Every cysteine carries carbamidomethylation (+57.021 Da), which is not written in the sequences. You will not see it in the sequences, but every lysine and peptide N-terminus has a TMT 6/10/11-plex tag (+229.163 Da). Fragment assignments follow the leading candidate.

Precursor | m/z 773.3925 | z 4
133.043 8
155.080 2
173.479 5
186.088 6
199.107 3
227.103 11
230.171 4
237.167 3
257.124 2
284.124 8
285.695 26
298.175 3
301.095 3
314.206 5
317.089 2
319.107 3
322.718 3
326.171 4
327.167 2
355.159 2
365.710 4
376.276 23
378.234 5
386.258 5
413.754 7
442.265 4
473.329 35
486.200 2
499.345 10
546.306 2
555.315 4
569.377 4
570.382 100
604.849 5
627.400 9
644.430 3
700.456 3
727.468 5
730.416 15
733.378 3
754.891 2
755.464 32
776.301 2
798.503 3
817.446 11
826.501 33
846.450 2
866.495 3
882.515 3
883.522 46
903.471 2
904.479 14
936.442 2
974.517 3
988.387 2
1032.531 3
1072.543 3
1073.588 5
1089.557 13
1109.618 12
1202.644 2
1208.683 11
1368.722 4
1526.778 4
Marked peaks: 376.276 y1+ +K, 473.329 y2+ +P, 237.167 y2++, 285.695 y3++ +P, 730.416 y4+ +C, 365.710 y4++, 817.446 y5+ +S, 904.479 y6+ +S, 1032.531 y7+ +Q, 1089.557 y8+ +G, 1202.644 y9+ +L, 386.258 b2+ +GV, 499.345 b3+ +L, 570.382 b4+ +A, 627.400 b5+ +G, 755.464 b6+ +Q, 826.501 b7+ +A, 883.522 b8+ +G, 1109.618 b10+ +PE, 1208.683 b11+ +V, 1368.722 b12+ +C, 1526.778 b14+ +SA, 866.495 b8-NH3+, 727.468 a6+, 798.503 a7+, 155.080 internal-GP, 186.088 internal-GQ, 199.107 internal-PE-CO, 227.103 internal-PE, 257.124 internal-AGQ, 284.124 internal-GPE, 301.095 internal-CSA-H2O, 319.107 internal-CSA, 326.171 internal-PEV, 355.159 internal-AGPE, 486.200 internal-PEVC, 133.043 imm(C(cam)), 230.171 whole tag
Peptide: GVLAGQAGPEVCSACTTLGQSSCPPK [high]
Bond coverage: 20 of 25 | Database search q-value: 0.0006 | From protein: Fibrocystin-L (CHLRE_07g340450v5, A0A2K3DKH4) | Location: 3687-3712 | Taxon: Chlamydomonas reinhardtii | Residues the ladder does not order: G1-V2, P9-E10, S13-A14, C15-T17

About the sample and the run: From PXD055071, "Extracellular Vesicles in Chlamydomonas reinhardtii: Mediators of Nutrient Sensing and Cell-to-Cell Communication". Derived from Chlamydomonas reinhardtii. The sample: material: extracellular vesicles from culture medium. Cleaved with trypsin. Which instrument and fragmentation? Orbitrap Fusion and HCD.